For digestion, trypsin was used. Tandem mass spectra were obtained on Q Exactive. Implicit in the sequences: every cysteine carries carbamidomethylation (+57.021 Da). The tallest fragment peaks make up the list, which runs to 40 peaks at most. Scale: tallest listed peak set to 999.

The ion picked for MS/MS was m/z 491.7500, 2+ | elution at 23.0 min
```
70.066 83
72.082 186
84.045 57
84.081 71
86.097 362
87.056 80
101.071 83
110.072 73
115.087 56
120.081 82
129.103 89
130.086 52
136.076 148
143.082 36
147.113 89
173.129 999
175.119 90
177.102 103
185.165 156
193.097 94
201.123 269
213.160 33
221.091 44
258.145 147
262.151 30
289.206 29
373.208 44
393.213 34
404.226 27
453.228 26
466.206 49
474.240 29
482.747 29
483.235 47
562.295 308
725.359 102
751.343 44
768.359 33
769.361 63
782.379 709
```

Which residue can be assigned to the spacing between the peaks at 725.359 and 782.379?
Delta = 57.020; match: glycine (G) (residue mass 57.021).

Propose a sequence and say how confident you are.
SLGYASTQR
Certainty: 98%

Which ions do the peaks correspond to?
a2 173.129, y7 782.379, imm(L/I) 86.097, y5 562.295, b2 201.123, imm(Y) 136.076, b3 258.145, y6 725.359, internal-GY-CO 193.097, y1 175.119, imm(Q) 101.071, imm(Q-NH3) 84.045, p-NH3 2+ 483.235, internal-GY 221.091, b5-H2O 474.240, p-H2O 2+ 482.747, y3 404.226